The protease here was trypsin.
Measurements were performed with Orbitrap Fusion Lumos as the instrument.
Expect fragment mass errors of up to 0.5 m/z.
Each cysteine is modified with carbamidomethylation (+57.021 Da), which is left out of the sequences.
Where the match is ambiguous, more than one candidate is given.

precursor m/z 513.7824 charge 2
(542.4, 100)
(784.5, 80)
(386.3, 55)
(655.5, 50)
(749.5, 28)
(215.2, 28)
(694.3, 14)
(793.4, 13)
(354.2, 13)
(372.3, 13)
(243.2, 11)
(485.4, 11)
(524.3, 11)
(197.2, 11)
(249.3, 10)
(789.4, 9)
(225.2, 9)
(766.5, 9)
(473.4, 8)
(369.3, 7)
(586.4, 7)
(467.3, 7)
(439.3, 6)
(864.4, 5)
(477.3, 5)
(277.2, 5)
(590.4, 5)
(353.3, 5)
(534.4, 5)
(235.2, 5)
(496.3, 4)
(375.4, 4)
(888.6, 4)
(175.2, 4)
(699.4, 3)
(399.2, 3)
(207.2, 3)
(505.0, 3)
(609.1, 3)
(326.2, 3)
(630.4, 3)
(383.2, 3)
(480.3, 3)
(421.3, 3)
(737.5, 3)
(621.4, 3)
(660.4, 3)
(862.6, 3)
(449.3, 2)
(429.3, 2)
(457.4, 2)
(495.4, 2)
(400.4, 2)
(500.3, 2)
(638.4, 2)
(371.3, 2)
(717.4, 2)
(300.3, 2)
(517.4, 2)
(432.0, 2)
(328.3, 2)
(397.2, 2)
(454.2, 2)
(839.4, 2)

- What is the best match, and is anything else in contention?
  EIEIGVPNR 99%

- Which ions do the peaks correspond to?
  175.2 = y1+ | 215.2 = a2+ | 225.2 = b2-H2O+ | 243.2 = b2+ | 328.3 = y6++ | 354.2 = b3-H2O+ | 369.3 = y3-NH3+ | 372.3 = b3+ | 386.3 = y3+ | 449.3 = y8++ | 457.4 = a4+ | 467.3 = b4-H2O+ | 485.4 = y4+ | 524.3 = b5-H2O+ | 542.4 = y5+ | 638.4 = y6-NH3+ | 655.5 = y6+ | 766.5 = y7-H2O+ | 784.5 = y7+

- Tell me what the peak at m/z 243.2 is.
  That peak, m/z 243.2, is b2+: the first 2 residues (EI), charge 1+.